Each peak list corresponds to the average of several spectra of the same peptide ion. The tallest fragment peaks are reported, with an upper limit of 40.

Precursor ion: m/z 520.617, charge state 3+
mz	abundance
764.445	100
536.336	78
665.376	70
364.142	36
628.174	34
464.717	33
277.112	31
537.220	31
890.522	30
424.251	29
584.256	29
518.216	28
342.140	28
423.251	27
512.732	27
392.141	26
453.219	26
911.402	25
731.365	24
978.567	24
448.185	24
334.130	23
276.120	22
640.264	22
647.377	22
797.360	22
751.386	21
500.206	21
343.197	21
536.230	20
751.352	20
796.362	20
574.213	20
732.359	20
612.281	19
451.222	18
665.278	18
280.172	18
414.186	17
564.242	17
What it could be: {"FASFETIVELIYK": "confident"}
Formula: C76H114N14O21
Calculated mass: 1558.8283 Da
Peak annotations:
- 423.251: y3+
- 536.336: y4+
- 665.376: y5+
- 764.445: y6+
- 978.567: y8+
- 453.219: b4+
- 796.362: b7+
- 647.377: y5-H2O+
- 564.242: b5-H2O+
- 665.278: b6-H2O+
- 364.142: internal-SFE

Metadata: This sample is of Zea mays origin. The spectra were recorded with CID fragmentation.